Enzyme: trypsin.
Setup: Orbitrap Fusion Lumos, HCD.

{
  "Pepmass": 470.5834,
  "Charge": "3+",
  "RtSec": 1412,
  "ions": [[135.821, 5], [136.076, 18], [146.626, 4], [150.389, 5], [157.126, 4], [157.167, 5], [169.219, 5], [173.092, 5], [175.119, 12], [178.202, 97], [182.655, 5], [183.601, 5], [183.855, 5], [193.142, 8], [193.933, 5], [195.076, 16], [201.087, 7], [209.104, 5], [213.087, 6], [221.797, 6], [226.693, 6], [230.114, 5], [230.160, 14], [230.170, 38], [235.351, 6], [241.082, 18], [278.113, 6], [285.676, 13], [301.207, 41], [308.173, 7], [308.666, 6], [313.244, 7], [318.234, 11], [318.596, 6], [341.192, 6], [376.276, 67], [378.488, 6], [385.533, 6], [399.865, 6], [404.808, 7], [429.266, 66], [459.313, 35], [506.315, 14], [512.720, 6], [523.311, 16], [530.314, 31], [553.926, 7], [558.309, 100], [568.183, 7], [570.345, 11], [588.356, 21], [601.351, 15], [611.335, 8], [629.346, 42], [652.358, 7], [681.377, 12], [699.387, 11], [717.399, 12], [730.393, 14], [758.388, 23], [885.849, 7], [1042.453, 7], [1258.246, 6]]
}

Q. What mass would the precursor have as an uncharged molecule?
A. From (m/z − 1.00728) × 3 we get 1408.728 Da.

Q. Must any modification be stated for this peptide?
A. The answer is yes: a TMT 6/10/11-plex tag on the N-terminus, oxidation on M7 and a TMT 6/10/11-plex tag on K8.

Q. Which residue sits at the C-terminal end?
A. Lysine, K.

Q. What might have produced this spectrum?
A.
#1 [+229.1629]-AQEAEEM[+15.9949]K[+229.1629] (99%)

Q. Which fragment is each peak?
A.
376.276  y1 +K[+229.1629]
523.311  y2 +M[+15.9949]
652.358  y3 +E
301.207  b1 +[+229.1629]-A
429.266  b2 +Q
558.309  b3 +E
629.346  b4 +A
758.388  b5 +E
459.313  y2-CH4SO
588.356  y3-CH4SO
717.399  y4-CH4SO
611.335  b4-H2O
530.314  a3
601.351  a4
730.393  a5
173.092  internal EA-CO
201.087  internal EA
230.170  whole tag

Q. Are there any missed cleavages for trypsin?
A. No missed sites.

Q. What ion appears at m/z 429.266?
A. Peak at m/z 429.266, assigned b2: the first 2 residues (AQ), charge 1+.